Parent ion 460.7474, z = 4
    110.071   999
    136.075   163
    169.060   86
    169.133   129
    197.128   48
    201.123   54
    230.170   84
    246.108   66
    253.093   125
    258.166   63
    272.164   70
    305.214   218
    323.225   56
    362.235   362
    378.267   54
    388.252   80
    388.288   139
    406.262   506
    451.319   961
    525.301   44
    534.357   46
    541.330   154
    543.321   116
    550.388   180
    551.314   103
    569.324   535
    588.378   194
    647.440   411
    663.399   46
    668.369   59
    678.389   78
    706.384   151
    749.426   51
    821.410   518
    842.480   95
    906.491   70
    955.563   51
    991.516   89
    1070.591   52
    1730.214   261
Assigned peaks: 110.07 -> H immonium, 136.08 -> Y immonium, 253.09 -> internal HD, 305.21 -> intact tag, 378.27 -> a1, 406.26 -> b1, 451.32 -> y1, 541.33 -> a2, 551.31 -> b2-18, 569.32 -> b2, 588.38 -> y2, 678.39 -> a3, 706.38 -> b3, 821.41 -> b4, 842.48 -> y5-64, 955.56 -> y6-64, 991.52 -> b6, 1070.59 -> y7-64
Best match: [TMTpro]-TYHDIGM[Oxidation]NHK[TMTpro], secure
Mods: a TMTpro tag on the N-terminus, oxidation on M7 and a TMTpro tag on K10
Formula: C68[13C]14H128N18[15N]4O23S
Calculated mass: 1838.9594 Da
Backbone bonds with an ion: 7 of 9
Source protein: Protein NDRG1 (Ndrg1, Q62433)
Position in protein: 61-70
Species: Mus musculus
Measured neutral mass: 1838.960 Da
Termini: one end was not made by the enzyme
Stretches of unproven order: I5-G6, M7-N8

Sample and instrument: Origin (species): Mus musculus. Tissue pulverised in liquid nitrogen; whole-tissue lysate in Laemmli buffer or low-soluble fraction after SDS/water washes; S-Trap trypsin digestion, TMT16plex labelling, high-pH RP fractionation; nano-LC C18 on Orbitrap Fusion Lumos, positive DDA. Sample conditions: strain: C57BL/6J; genotype: wild type; mixed in run: ages 6, 15, 24 and 30 months. The sample was digested using trypsin. Instrument for these spectra: Orbitrap Fusion Lumos.